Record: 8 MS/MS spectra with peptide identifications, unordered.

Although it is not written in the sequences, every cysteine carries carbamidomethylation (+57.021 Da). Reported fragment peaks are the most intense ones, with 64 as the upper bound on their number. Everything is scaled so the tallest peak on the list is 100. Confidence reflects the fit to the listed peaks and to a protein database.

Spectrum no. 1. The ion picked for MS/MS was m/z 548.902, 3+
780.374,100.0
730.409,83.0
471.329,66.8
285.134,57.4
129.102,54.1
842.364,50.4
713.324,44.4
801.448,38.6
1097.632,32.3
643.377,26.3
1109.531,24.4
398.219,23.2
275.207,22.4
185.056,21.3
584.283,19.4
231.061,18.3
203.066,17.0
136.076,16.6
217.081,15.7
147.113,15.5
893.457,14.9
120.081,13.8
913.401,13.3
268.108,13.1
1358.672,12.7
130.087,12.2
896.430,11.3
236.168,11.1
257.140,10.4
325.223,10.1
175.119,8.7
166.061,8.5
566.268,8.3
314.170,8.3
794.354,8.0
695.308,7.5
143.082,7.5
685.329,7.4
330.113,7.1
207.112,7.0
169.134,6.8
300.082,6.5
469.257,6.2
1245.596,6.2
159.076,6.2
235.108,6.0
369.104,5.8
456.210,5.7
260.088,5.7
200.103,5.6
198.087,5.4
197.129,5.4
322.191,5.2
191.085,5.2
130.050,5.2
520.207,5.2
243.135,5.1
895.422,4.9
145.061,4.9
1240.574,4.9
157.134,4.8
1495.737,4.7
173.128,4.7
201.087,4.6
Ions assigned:
| m/z | ion |
|---|---|
| 175.12 | y1+ |
| 203.07 | a2+ |
| 231.06 | b2+ |
| 300.08 | b3-H2O+ |
| 780.37 | y6+ |
| 893.46 | y7+ |
| 1109.53 | y9+ |
| 1240.57 | y10+ |
Call: DDSSMSELPQNHER
Confidence in the match: very likely, 90%
Molecular formula: C64H101N21O28S | Calculated monoisotopic mass: 1643.6846 Da | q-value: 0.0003 | Order not fixed by the main ion series: S6-E7, P9-E13

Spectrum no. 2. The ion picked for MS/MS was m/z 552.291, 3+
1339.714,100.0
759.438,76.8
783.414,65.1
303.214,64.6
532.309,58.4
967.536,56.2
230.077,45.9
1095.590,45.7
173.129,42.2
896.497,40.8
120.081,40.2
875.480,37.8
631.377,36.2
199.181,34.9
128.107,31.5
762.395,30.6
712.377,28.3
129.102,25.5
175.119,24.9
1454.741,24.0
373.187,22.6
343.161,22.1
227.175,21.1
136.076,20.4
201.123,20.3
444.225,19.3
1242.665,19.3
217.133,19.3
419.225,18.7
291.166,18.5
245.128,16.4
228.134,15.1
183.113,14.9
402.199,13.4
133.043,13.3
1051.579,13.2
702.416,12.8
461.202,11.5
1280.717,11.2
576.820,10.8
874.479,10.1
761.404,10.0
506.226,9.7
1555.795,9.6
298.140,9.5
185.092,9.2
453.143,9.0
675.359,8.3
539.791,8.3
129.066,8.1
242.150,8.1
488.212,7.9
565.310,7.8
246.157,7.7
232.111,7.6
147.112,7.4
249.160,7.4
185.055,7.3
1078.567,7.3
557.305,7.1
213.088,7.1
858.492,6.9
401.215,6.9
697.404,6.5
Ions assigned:
| m/z | ion |
|---|---|
| 120.08 | imm. F |
| 173.13 | a2+ |
| 175.12 | y1+ |
| 183.11 | b2-H2O+ |
| 185.09 | int DP-CO |
| 201.12 | b2+ |
| 213.09 | int DP |
| 217.13 | int PF-CO |
| 245.13 | int PF |
| 298.14 | b3-H2O+ |
| 303.21 | y2+ |
| 373.19 | int PFQ |
| 401.22 | y3-NH3+ |
| 444.23 | int PFQA |
| 461.20 | int TDPF |
| 488.21 | int DPFQ |
| 539.79 | y9-NH3++ |
| 557.31 | int PFQAI |
| 565.31 | y4+ |
| 712.38 | y5+ |
| 783.41 | y6+ |
| 896.50 | y7+ |
| 967.54 | y8+ |
| 1078.57 | y9-NH3+ |
| 1095.59 | y9+ |
| 1242.67 | y10+ |
| 1339.71 | y11+ |
| 1454.74 | y12+ |
| 1555.80 | y13+ |
Call: VTDPFQAIAFFDKR
Confidence in the match: near certain, 99%
Molecular formula: C78H115N19O21 | Calculated monoisotopic mass: 1653.8515 Da | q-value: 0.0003 | Order not fixed by the main ion series: F11-D12

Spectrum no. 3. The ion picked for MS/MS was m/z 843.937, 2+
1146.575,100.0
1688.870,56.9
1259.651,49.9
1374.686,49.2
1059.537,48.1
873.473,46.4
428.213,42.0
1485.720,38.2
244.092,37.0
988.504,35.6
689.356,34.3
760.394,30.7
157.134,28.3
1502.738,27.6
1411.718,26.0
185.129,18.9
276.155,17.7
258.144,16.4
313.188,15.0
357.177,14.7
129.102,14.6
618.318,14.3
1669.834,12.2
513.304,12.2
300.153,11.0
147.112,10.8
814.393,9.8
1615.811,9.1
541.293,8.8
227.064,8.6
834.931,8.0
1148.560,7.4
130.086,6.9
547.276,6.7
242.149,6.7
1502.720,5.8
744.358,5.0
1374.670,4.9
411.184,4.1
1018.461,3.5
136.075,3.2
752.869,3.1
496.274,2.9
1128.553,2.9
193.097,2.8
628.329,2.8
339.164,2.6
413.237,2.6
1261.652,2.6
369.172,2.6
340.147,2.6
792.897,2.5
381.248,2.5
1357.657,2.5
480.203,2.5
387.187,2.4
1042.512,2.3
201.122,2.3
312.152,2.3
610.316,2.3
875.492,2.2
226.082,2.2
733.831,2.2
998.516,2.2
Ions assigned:
| m/z | ion |
|---|---|
| 129.10 | y1-H2O+ |
| 130.09 | y1-NH3+ |
| 147.11 | y1+ |
| 157.13 | a2+ |
| 185.13 | b2+ |
| 201.12 | int LS |
| 242.15 | int LQ |
| 244.09 | int QD |
| 258.14 | y2-H2O+ |
| 276.16 | y2+ |
| 300.15 | int ADL |
| 313.19 | b3+ |
| 357.18 | int LQD |
| 387.19 | int DLSA |
| 411.18 | b4-NH3+ |
| 428.21 | b4+ |
| 513.30 | a5+ |
| 541.29 | b5+ |
| 547.28 | y4+ |
| 610.32 | b6-H2O+ |
| 618.32 | y5+ |
| 628.33 | b6+ |
| 689.36 | y6+ |
| 760.39 | y7+ |
| 814.39 | b8+ |
| 834.93 | p-H2O++ |
| 873.47 | y8+ |
| 988.50 | y9+ |
| 998.52 | b10+ |
| 1042.51 | y10-NH3+ |
| 1059.54 | y10+ |
| 1128.55 | y11-H2O+ |
| 1146.58 | y11+ |
| 1259.65 | y12+ |
| 1357.66 | y13-NH3+ |
| 1374.69 | y13+ |
| 1411.72 | b14+ |
| 1485.72 | y14-NH3+ |
| 1502.74 | y14+ |
| 1615.81 | y15+ |
Call: ALQDLSADLAAARDEK
Confidence in the match: near certain, 99%
Molecular formula: C70H119N21O27 | Calculated monoisotopic mass: 1685.8584 Da | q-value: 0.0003 | Order not fixed by the main ion series: R13-D14

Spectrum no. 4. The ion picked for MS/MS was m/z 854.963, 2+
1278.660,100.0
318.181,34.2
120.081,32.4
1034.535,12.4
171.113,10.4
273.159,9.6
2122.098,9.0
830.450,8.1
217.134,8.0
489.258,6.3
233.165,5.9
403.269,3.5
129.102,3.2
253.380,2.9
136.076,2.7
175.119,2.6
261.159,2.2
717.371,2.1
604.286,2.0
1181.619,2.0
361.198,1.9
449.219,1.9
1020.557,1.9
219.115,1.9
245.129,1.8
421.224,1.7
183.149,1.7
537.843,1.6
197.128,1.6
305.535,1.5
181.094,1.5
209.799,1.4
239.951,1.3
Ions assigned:
| m/z | ion |
|---|---|
| 120.08 | imm. F |
| 171.11 | b2+ |
| 175.12 | y1+ |
| 217.13 | int PF-CO |
| 219.12 | int AF |
| 233.17 | int FL-CO |
| 245.13 | int PF |
| 261.16 | int FL |
| 318.18 | b3+ |
| 361.20 | y2+ |
| 449.22 | int PFGF |
| 489.26 | y3+ |
| 604.29 | y4+ |
| 717.37 | y5+ |
| 830.45 | y6+ |
| 1034.54 | y8+ |
| 1181.62 | y9+ |
| 1278.66 | y10+ |
Call: VAFLPFGFLIDQWR
Confidence in the match: near certain, 99%
Molecular formula: C86H121N19O18 | Calculated monoisotopic mass: 1707.9137 Da | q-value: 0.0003 | Order not fixed by the main ion series: V1-A2, G7-F8

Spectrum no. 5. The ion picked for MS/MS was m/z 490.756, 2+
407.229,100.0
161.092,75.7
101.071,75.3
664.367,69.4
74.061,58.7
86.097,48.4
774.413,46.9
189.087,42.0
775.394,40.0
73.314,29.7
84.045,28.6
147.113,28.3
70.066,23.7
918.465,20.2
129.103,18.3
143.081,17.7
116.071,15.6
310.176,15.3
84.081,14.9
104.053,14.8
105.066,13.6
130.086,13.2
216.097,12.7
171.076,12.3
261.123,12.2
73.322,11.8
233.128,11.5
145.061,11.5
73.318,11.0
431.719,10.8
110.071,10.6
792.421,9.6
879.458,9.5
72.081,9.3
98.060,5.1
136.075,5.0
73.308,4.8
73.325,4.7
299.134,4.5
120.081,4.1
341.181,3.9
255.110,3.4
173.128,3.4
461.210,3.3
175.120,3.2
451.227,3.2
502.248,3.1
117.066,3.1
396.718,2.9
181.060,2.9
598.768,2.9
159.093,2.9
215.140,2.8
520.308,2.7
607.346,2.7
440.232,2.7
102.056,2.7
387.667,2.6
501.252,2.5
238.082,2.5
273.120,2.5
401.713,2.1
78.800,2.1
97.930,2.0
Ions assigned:
| m/z | ion |
|---|---|
| 70.07 | imm. P |
| 74.06 | a1+ |
| 84.05 | imm. Q-NH3 |
| 84.08 | imm. K-NH3 |
| 86.10 | imm. L/I |
| 101.07 | imm. Q |
| 117.07 | int GS-CO |
| 129.10 | y1-H2O+ |
| 130.09 | y1-NH3+ |
| 136.08 | imm. Y |
| 145.06 | int GS |
| 147.11 | y1+ |
| 161.09 | a2+ |
| 171.08 | b2-H2O+ |
| 189.09 | b2+ |
| 216.10 | int SQ |
| 233.13 | int PY-CO |
| 255.11 | int SQG-H2O |
| 261.12 | int PY |
| 273.12 | int SQG |
| 299.13 | b3-H2O+ |
| 310.18 | y2+ |
| 396.72 | y7++ |
| 407.23 | y3+ |
| 431.72 | y8-NH3++ |
| 440.23 | y8++ |
| 520.31 | y4+ |
| 607.35 | y5+ |
| 664.37 | y6+ |
| 774.41 | y7-H2O+ |
| 775.39 | y7-NH3+ |
| 792.42 | y7+ |
| 879.46 | y8+ |
Call: TSQGSLPYK
Confidence in the match: near certain, 99%
Molecular formula: C43H69N11O15 | Calculated monoisotopic mass: 979.4975 Da | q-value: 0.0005 | Order not fixed by the main ion series: none

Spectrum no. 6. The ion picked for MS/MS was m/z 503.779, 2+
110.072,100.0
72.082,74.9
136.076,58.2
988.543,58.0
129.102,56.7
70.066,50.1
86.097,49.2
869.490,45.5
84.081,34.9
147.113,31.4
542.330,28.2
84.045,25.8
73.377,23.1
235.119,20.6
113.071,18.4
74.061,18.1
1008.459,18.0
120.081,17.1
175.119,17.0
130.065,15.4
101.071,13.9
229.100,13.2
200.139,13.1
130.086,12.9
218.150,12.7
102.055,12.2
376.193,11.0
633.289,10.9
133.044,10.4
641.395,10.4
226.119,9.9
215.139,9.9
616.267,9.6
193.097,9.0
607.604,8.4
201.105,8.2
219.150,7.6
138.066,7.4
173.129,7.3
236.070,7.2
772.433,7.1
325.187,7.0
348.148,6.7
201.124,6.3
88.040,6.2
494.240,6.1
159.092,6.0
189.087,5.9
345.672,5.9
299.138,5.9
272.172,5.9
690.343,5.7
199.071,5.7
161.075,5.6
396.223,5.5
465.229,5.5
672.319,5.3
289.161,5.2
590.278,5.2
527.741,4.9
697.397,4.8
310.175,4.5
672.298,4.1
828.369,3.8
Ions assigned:
| m/z | ion |
|---|---|
| 70.07 | imm. P |
| 72.08 | imm. V |
| 84.05 | imm. Q-NH3 |
| 84.08 | imm. K-NH3 |
| 101.07 | imm. Q |
| 110.07 | imm. H |
| 129.10 | y1-H2O+ |
| 130.09 | y1-NH3+ |
| 147.11 | y1+ |
| 200.14 | y2-H2O+ |
| 201.12 | y2-NH3+ |
| 218.15 | y2+ |
| 235.12 | b2+ |
| 325.19 | int VPQ |
| 345.67 | b6++ |
| 348.15 | b3-H2O+ |
| 396.22 | int PQVA |
| 465.23 | b4+ |
| 542.33 | y5+ |
| 641.40 | y6+ |
| 690.34 | b6+ |
| 772.43 | y7+ |
| 869.49 | y8+ |
Call: HPMVPQVAK
Confidence in the match: near certain, 99%
Molecular formula: C45H75N13O11S | Calculated monoisotopic mass: 1005.5430 Da | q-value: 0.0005 | Order not fixed by the main ion series: P5-Q6

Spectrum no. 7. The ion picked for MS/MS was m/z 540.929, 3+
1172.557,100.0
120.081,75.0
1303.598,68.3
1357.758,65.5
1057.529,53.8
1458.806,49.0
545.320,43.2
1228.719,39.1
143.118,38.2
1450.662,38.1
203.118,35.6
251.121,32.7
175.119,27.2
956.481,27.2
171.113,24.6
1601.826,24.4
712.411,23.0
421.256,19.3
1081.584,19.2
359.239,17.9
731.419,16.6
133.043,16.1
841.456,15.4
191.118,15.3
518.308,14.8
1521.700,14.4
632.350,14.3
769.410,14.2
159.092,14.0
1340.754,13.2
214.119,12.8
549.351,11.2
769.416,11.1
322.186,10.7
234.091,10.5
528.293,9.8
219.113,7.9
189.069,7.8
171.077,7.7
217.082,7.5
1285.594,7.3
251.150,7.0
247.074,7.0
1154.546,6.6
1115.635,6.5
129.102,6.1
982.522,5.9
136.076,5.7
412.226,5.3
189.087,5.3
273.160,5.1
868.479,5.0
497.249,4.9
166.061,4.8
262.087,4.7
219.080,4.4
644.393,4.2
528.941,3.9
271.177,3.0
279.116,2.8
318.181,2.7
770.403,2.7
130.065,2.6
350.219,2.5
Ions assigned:
| m/z | ion |
|---|---|
| 120.08 | imm. F |
| 136.08 | imm. Y |
| 143.12 | a2+ |
| 171.11 | b2+ |
| 175.12 | y1+ |
| 189.09 | int DT-CO |
| 191.12 | int AF-CO |
| 217.08 | int DT |
| 219.08 | int MD-CO |
| 219.11 | int AF |
| 247.07 | int MD |
| 251.12 | int FM-CO |
| 279.12 | int FM |
| 318.18 | b3+ |
| 322.19 | y2+ |
| 412.23 | y6-H2O++ |
| 421.26 | y3+ |
| 549.35 | y4+ |
| 712.41 | y5+ |
| 841.46 | y6+ |
| 956.48 | y7+ |
| 1057.53 | y8+ |
| 1154.55 | y9-H2O+ |
| 1172.56 | y9+ |
| 1285.59 | y10-H2O+ |
| 1303.60 | y10+ |
| 1450.66 | y11+ |
| 1521.70 | y12+ |
Call: VAFMDTDEYKVFR
Confidence in the match: near certain, 99%
Molecular formula: C74H109N17O22S | Calculated monoisotopic mass: 1619.7654 Da | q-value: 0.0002 | Order not fixed by the main ion series: none

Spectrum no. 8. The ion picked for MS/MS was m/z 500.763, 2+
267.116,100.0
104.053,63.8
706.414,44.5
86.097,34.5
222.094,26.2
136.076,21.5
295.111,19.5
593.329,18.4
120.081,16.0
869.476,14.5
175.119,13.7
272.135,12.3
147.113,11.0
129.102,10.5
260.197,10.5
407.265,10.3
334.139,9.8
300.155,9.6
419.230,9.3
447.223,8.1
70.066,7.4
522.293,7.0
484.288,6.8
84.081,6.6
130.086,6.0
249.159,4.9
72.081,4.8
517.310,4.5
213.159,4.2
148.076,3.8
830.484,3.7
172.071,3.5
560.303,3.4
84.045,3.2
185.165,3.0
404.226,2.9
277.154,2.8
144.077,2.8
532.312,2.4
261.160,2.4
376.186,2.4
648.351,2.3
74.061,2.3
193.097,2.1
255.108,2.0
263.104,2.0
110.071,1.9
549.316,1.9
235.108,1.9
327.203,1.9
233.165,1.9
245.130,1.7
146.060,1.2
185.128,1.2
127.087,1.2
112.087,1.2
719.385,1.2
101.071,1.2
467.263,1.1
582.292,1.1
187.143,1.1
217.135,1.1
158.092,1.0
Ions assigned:
| m/z | ion |
|---|---|
| 84.08 | imm. K-NH3 |
| 86.10 | imm. L/I |
| 104.05 | imm. M |
| 120.08 | imm. F |
| 129.10 | y1-H2O+ |
| 130.09 | y1-NH3+ |
| 136.08 | imm. Y |
| 147.11 | y1+ |
| 185.13 | int LA |
| 233.17 | int FL-CO |
| 235.11 | int DF-CO |
| 249.16 | int YL-CO |
| 260.20 | y2+ |
| 261.16 | int FL |
| 263.10 | int DF |
| 267.12 | a2+ |
| 277.15 | int YL |
| 295.11 | b2+ |
| 300.16 | int LAD |
| 334.14 | int ADF |
| 376.19 | int DFL |
| 407.27 | y3+ |
| 447.22 | int LADF |
| 522.29 | y4+ |
| 593.33 | y5+ |
| 706.41 | y6+ |
| 869.48 | y7+ |
Call: MYLADFLK
Confidence in the match: near certain, 99%
Molecular formula: C48H73N9O12S | Calculated monoisotopic mass: 999.5099 Da | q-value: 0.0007 | Order not fixed by the main ion series: none

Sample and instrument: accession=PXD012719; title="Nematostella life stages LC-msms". The origin of the sample is Nematostella vectensis. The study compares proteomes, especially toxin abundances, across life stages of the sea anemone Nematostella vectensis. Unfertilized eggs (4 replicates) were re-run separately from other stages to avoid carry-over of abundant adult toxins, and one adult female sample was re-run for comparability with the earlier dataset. Proteins were proteolysed with trypsin. Instrument | Q Exactive. Where isotope peaks gave a fragment's charge, it was converted to its singly charged m/z.